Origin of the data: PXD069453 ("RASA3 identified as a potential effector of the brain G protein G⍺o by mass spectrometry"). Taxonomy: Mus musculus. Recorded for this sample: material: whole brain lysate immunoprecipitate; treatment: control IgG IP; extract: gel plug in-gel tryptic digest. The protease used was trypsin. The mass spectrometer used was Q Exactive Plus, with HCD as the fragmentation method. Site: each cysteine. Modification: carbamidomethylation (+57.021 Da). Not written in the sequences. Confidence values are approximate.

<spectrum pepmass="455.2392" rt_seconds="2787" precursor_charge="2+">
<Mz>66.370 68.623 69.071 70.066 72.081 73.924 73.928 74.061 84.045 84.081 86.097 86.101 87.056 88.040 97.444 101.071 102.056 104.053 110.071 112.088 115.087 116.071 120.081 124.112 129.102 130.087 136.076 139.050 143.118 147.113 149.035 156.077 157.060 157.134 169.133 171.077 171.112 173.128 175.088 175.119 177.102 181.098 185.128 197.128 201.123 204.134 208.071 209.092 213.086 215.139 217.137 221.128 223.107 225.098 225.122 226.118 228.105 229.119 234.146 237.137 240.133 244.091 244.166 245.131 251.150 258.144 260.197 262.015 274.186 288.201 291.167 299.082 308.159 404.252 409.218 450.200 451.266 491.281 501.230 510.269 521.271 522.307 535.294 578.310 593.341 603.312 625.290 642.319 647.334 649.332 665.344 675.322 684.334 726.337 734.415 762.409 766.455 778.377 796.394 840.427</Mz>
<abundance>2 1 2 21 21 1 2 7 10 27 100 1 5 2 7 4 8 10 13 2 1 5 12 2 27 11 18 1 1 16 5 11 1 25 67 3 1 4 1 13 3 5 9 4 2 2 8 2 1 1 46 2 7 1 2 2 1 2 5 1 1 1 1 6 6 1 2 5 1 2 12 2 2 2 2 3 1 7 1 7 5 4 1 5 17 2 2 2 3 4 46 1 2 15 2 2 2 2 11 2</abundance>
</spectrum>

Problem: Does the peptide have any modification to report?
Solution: No, none.

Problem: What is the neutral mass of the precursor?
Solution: 908.464 Da, which is the difference m/z − 1.00728 multiplied by 2.

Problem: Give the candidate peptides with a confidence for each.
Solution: LMSSSLGSK
Confidence: very high

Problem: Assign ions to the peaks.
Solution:
  84.081 imm K-NH3
  86.097 imm L/I
  104.053 imm M
  129.102 y1-H2O
  130.087 y1-NH3
  147.113 y1
  217.137 a2
  234.146 y2
  237.137 y5-H2O^2
  240.133 internal SLG-H2O
  245.131 b2
  258.144 internal SLG
  291.167 y3
  404.252 y4
  491.281 y5
  578.310 y6
  647.334 y7-H2O
  665.344 y7
  778.377 y8-H2O
  796.394 y8

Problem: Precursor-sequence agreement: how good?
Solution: The m/z calculates to 455.2391, so the error is +0.1 ppm.

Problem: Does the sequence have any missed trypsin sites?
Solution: There are none.